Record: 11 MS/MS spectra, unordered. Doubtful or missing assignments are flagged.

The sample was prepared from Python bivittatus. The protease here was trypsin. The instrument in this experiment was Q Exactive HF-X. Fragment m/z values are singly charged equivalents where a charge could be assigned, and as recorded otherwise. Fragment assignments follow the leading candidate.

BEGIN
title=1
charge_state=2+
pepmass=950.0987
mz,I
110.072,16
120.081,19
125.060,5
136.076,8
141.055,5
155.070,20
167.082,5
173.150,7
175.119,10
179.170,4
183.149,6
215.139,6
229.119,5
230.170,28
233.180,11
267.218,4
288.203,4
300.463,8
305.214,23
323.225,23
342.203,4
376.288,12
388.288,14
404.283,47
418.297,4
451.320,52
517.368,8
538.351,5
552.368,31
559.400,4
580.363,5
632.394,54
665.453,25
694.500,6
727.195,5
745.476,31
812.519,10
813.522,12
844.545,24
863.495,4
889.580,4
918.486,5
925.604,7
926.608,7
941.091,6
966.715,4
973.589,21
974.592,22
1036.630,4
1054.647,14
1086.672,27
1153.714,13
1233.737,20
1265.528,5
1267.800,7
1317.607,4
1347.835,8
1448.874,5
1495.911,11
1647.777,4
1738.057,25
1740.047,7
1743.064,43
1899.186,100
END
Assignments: {"y1+": 451.320, "y2+": 552.368, "y3+": 665.453, "y4+": 812.519, "y5+": 925.604, "y6+": 1054.647, "y7+": 1153.714, "b1+": 404.283, "b2+": 517.368, "b3+": 632.394, "b4+": 745.476, "b5+": 844.545, "b6+": 973.589, "b7+": 1086.672, "b8+": 1233.737, "y6-H2O+": 1036.630, "a1+": 376.288, "precursor-NH3++": 941.091, "int(LT)": 215.139, "int(LD)": 229.119, "int(LDL)": 342.203, "Imm-F": 120.081, "whole tag": 305.214, "y4+ iso1": 813.522, "y5+ iso1": 926.608, "b6+ iso1": 974.592}
Peptide matches:
1. [TMTpro]-VLDLVELFLTK[TMTpro] picked at isotope +1 99%
Calculated monoisotopic mass: 1897.1785 Da | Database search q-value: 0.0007 | Precursor neutral mass: 1898.183 Da (M+1 peak) | Stretches of unproven order: none

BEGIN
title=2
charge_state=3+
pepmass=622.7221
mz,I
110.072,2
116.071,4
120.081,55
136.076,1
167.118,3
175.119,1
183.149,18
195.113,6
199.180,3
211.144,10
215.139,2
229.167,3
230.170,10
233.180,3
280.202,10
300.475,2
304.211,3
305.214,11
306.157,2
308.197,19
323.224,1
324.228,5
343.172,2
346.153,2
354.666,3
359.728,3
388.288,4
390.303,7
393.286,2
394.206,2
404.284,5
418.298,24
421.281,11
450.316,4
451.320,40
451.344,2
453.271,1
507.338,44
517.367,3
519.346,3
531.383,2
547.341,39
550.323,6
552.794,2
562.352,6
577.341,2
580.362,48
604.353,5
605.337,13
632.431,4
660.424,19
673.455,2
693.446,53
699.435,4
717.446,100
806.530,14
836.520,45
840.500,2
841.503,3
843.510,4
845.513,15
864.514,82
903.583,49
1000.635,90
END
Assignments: {"y1+": 451.320, "y2+": 580.362, "y3+": 693.446, "y4+": 806.530, "y5+": 903.583, "y6+": 1000.635, "b1+": 418.298, "b2+": 547.341, "b3+": 660.424, "b4+": 717.446, "b5+": 864.514, "y2-H2O+": 562.352, "b4-H2O+": 699.435, "a1+": 390.303, "a2+": 519.346, "a3+": 632.431, "a5+": 836.520, "int(PP-CO)": 167.118, "int(PI-CO)": 183.149, "int(PP)": 195.113, "int(PI)": 211.144, "int(PPI)": 308.197, "int(PIL)": 324.228, "int(PPIL)": 421.281, "int(PILE)": 453.271, "int(PPILE)": 550.323, "Imm-F": 120.081, "whole tag": 305.214}
Peptide matches:
1. [TMTpro]-LEIGFPPILEK[TMTpro] picked at isotope +2 99%
Calculated monoisotopic mass: 1863.1367 Da | Precursor neutral mass: 1865.144 Da (M+2 peak) | Stretches of unproven order: none

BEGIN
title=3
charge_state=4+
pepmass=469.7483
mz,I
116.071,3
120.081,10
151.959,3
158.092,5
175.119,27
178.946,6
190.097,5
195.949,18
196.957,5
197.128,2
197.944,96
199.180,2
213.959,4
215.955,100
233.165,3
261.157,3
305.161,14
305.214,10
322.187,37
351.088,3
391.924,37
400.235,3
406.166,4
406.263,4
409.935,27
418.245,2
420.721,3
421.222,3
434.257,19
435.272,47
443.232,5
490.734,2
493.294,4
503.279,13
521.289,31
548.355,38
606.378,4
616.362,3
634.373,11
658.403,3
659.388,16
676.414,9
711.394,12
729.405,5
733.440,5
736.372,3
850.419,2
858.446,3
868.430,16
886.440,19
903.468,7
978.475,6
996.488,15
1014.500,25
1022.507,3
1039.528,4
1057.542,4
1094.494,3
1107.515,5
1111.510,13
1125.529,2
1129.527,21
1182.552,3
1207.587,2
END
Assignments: {"y1+": 175.119, "y2+": 322.187, "y3+": 435.272, "y4+": 548.355, "y5+": 676.414, "y7+": 886.440, "y8+": 1014.500, "b1+": 434.257, "b2+": 521.289, "b3+": 634.373, "b4+": 733.440, "b7+": 1129.527, "y1-NH3+": 158.092, "y2-NH3+": 305.161, "y3-NH3+": 418.245, "y5-NH3+": 659.388, "y7-H2O+": 868.430, "y8-H2O+": 996.488, "y9-H2O+": 1125.529, "b2-H2O+": 503.279, "b3-H2O+": 616.362, "b7-H2O+": 1111.510, "b8-H2O+": 1182.552, "a1+": 406.263, "a2+": 493.294, "a3+": 606.378, "Imm-F": 120.081, "whole tag": 305.214}
Peptide matches:
1. [TMTpro]-ESLVEQDAQLLFR + an aluminium ion in place of three protons (+23.958 Da) (site open) 90%
Precursor neutral mass: 1874.964 Da

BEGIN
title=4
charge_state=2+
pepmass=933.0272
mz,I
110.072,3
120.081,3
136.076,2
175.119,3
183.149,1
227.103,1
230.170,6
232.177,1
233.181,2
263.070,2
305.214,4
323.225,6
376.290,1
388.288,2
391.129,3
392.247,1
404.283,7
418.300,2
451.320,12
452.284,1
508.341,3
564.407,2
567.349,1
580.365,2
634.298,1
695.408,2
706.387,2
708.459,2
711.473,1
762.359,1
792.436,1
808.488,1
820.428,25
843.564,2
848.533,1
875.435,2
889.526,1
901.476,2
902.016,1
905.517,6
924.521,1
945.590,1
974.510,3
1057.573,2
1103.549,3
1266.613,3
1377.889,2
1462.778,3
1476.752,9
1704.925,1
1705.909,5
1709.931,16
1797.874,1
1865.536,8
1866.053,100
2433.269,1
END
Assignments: {"y1+": 451.320, "y2+": 508.341, "y4+": 708.459, "y6+": 1057.573, "b1+": 404.283, "b2+": 567.349, "b4+": 695.408, "b5+": 808.488, "a1+": 376.290, "precursor-NH3++": 924.521, "Imm-Y": 136.076, "whole tag": 305.214}
Peptide matches:
1. [TMTpro]-VYGALM[Dioxidation]WSLGK[TMTpro] 20%
2. [TMTpro]-VYGALMW[Dioxidation]SLGK[TMTpro] 15%
Positional isomers that this scan does not fully resolve.
Precursor neutral mass: 1864.040 Da

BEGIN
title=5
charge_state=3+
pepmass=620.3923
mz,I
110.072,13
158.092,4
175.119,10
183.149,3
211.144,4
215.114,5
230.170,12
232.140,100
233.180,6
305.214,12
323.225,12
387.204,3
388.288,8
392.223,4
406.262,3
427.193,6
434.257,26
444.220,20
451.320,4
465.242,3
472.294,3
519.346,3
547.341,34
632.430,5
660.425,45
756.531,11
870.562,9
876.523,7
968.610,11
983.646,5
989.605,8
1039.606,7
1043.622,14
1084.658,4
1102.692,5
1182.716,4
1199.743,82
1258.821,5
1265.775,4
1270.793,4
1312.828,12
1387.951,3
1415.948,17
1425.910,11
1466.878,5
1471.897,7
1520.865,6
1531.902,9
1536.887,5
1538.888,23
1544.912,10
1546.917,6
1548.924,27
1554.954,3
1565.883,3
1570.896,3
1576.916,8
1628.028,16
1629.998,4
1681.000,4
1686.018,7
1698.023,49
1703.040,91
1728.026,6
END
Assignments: {"y1+": 175.119, "y2+": 232.140, "y4+": 444.220, "y5+": 876.523, "y6+": 989.605, "y7+": 1102.692, "y8+": 1199.743, "y9+": 1312.828, "y10+": 1425.910, "b1+": 434.257, "b2+": 547.341, "b3+": 660.425, "b5+": 870.562, "b6+": 983.646, "b7+": 1415.948, "b9+": 1628.028, "y1-NH3+": 158.092, "y2-NH3+": 215.114, "y4-NH3+": 427.193, "y8-NH3+": 1182.716, "a1+": 406.262, "a2+": 519.346, "a3+": 632.430, "a7+": 1387.951, "int(LP-CO)": 183.149, "int(LP)": 211.144, "int(PLLK[TMTpro])": 756.531, "int(PLLK[TMTpro]PN[Deamidated])": 968.610, "whole tag": 305.214}
Peptide matches:
1. [TMTpro]-ELLPLLK[TMTpro]PN[Deamidated]GR 99%
Calculated monoisotopic mass: 1858.1537 Da | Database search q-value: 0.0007 | Precursor neutral mass: 1858.155 Da | Stretches of unproven order: P8-N9

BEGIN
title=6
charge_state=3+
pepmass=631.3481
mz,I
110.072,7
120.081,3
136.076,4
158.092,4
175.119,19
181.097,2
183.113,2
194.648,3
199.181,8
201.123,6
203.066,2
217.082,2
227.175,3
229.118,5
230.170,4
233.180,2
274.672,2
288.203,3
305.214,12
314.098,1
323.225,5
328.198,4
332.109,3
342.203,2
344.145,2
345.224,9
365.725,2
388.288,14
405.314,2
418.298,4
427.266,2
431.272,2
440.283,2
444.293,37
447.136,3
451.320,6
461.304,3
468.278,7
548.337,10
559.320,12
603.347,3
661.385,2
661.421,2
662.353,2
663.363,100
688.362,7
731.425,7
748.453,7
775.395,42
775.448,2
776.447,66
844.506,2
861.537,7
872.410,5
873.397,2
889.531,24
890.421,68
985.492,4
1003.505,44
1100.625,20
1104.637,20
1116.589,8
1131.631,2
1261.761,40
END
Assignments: {"y1+": 175.119, "y2+": 288.203, "y3+": 345.224, "y4+": 444.293, "y5+": 559.320, "y6+": 688.362, "y7+": 775.395, "y8+": 890.421, "y9+": 1003.505, "y10+": 1116.589, "b2+": 548.337, "b2++": 274.672, "b3+": 663.363, "b4+": 776.447, "b5+": 889.531, "y1-NH3+": 158.092, "y3-NH3+": 328.198, "y4-NH3+": 427.266, "y8-H2O+": 872.410, "y8-NH3+": 873.397, "y9-H2O+": 985.492, "b7-NH3+": 1100.625, "a1+": 405.314, "a4+": 748.453, "a5+": 861.537, "int(LL-CO)": 199.181, "int(DL-CO)": 201.123, "int(DS)": 203.066, "int(SE)": 217.082, "int(LL)": 227.175, "int(DL)": 229.118, "int(DSE-H2O)": 314.098, "int(DSE)": 332.109, "int(DLL)": 342.203, "int(DDL)": 344.145, "int(DSED)": 447.136, "whole tag": 305.214}
Peptide matches:
1. K[TMTpro]DDLLIDSEDVGIR 65%
2. [TMTpro]-KDDLLIDSEDVGIR 30%
Positional isomers that this scan does not fully resolve.
Precursor neutral mass: 1891.022 Da

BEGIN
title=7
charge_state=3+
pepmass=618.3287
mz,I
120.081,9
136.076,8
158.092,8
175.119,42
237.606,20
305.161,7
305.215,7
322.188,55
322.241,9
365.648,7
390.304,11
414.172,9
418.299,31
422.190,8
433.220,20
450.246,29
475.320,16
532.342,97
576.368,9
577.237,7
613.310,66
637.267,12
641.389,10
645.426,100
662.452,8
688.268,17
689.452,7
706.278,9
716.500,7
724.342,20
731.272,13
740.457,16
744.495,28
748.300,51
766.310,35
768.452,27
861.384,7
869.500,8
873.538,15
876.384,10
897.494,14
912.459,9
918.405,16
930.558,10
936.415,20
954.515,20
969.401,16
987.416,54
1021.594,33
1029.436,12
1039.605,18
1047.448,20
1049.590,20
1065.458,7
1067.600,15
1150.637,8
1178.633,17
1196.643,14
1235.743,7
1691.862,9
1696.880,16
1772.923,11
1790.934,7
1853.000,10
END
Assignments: {"y1+": 175.119, "y2+": 322.188, "y3+": 450.246, "y4+": 613.310, "y5+": 766.310, "y7+": 936.415, "y8+": 1065.458, "b1+": 418.299, "b3+": 576.368, "b4+": 689.452, "y1-NH3+": 158.092, "y2-NH3+": 305.161, "y3-NH3+": 433.220, "y5-H2O+": 748.300, "y6-H2O+": 861.384, "y7-H2O+": 918.405, "y8-H2O+": 1047.448, "a1+": 390.304, "Imm-F": 120.081, "Imm-Y": 136.076, "whole tag": 305.215}
Peptide matches:
1. [TMTpro]-ITGLVEGLEYQFR, carrying an aluminium ion in place of three protons (+23.958 Da) at an undetermined site 90%
Precursor neutral mass: 1851.964 Da

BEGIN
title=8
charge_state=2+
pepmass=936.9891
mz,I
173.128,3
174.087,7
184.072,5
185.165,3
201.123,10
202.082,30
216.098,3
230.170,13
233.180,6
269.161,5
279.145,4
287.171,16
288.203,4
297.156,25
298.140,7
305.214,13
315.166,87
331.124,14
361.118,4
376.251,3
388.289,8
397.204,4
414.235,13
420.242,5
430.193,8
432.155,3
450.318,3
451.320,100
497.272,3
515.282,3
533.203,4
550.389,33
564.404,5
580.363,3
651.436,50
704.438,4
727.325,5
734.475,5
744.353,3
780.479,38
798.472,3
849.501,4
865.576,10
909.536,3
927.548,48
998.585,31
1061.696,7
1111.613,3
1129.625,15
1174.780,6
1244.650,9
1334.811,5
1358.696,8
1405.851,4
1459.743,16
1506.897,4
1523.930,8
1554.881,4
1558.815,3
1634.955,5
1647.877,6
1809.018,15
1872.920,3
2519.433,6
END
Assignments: {"y1+": 451.320, "y2+": 550.389, "y3+": 651.436, "y4+": 780.479, "y5+": 927.548, "y6+": 998.585, "y7+": 1129.625, "y8+": 1244.650, "y9+": 1358.696, "y10+": 1459.743, "y11+": 1558.815, "b2+": 202.082, "b3+": 315.166, "b4+": 414.235, "b5+": 515.282, "b7+": 744.353, "y5-H2O+": 909.536, "y7-H2O+": 1111.613, "b2-H2O+": 184.072, "b3-H2O+": 297.156, "b3-NH3+": 298.140, "b4-NH3+": 397.204, "b5-H2O+": 497.272, "b7-NH3+": 727.325, "a2+": 174.087, "a3+": 287.171, "int(SL-CO)": 173.128, "int(SL)": 201.123, "int(TN)": 216.098, "int(TND)": 331.124, "int(NDM)": 361.118, "int(VTND)": 430.193, "int(NDMA)": 432.155, "whole tag": 305.214}
Peptide matches:
1. NSLVTNDMAFETVK[TMTpro] 99%
Calculated monoisotopic mass: 1871.9624 Da | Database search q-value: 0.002 | Precursor neutral mass: 1871.964 Da | Stretches of unproven order: N1-S2

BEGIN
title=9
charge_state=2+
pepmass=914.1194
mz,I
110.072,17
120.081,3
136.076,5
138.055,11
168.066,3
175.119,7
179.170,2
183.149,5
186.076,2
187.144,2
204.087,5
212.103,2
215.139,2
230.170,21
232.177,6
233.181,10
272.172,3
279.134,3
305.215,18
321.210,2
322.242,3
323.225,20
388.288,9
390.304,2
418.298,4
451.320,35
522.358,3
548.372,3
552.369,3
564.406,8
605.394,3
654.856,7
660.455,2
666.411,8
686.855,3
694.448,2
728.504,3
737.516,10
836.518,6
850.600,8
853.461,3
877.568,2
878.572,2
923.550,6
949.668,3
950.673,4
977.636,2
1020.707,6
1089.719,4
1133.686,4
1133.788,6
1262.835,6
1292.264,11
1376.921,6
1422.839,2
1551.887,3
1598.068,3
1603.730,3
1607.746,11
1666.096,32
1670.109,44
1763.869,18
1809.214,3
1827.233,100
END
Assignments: {"y1+": 451.320, "y2+": 564.406, "y5+": 877.568, "y7+": 1089.719, "b1+": 737.516, "b2+": 850.600, "b3+": 949.668, "b4+": 1020.707, "b5+": 1133.788, "b6+": 1262.835, "whole tag": 305.215, "y5+ iso1": 878.572, "b3+ iso1": 950.673}
Peptide matches:
1. [TMTpro]-K[TMTpro]LVALELK[TMTpro] picked at isotope +1 99%
Calculated monoisotopic mass: 1825.2222 Da | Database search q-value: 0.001 | Precursor neutral mass: 1826.224 Da (M+1 peak) | Stretches of unproven order: none

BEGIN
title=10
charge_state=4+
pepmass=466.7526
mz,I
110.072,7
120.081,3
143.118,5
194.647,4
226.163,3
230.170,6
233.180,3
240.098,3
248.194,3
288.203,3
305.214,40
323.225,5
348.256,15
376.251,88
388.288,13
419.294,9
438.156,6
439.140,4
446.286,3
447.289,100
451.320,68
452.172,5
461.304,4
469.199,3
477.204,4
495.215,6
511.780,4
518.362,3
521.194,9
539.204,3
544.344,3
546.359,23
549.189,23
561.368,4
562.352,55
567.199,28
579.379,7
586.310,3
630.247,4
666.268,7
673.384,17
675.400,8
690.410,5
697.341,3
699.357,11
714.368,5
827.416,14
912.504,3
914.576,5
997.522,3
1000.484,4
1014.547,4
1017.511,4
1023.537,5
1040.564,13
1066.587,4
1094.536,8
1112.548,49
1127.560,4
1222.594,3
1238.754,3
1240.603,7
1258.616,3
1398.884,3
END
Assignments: {"y1+": 451.320, "y1++": 226.163, "y2+": 579.379, "b1+": 376.251, "b2+": 447.289, "b3+": 546.359, "b4+": 699.357, "b5+": 827.416, "y2-H2O+": 561.368, "y2-NH3+": 562.352, "y3-H2O+": 690.410, "b7-H2O+": 1023.537, "a1+": 348.256, "a2+": 419.294, "a3+": 518.362, "int(AVE[Cation:Al]Q)": 452.172, "whole tag": 305.214}
Peptide matches:
1. [TMTpro]-AAVEQLTDEQK[TMTpro] + an aluminium ion in place of three protons (+23.958 Da) (site open) 90%
Precursor neutral mass: 1862.981 Da

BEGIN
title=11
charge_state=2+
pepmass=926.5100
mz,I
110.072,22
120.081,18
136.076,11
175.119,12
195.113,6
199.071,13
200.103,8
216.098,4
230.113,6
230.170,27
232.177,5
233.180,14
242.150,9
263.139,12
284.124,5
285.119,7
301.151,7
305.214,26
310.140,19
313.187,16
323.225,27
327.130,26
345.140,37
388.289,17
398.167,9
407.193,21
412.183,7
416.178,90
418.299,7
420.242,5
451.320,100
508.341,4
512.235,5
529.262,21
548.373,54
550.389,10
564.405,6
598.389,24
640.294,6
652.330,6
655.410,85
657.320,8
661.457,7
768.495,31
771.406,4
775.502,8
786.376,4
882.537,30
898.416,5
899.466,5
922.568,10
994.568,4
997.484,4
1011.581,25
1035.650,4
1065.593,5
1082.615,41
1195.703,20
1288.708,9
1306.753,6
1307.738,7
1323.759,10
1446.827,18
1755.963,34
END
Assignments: {"y1+": 451.320, "y2+": 598.389, "y3+": 655.410, "y4+": 768.495, "y5+": 882.537, "y6+": 1011.581, "y7+": 1082.615, "y8+": 1195.703, "y9+": 1323.759, "b3+": 345.140, "b4+": 416.178, "b5+": 529.262, "b6+": 657.320, "y7-NH3+": 1065.593, "b2-H2O+": 199.071, "b3-H2O+": 327.130, "b4-H2O+": 398.167, "b5-NH3+": 512.235, "b6-NH3+": 640.294, "int(QA)": 200.103, "int(TQ)": 230.113, "int(IQ)": 242.150, "int(TQA)": 301.151, "int(QAI)": 313.187, "Imm-F": 120.081, "whole tag": 305.214}
Peptide matches:
1. DTQAIQLAENLGFK[TMTpro] 99%
Calculated monoisotopic mass: 1851.0063 Da | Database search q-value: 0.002 | Precursor neutral mass: 1851.005 Da | Stretches of unproven order: D1-Q3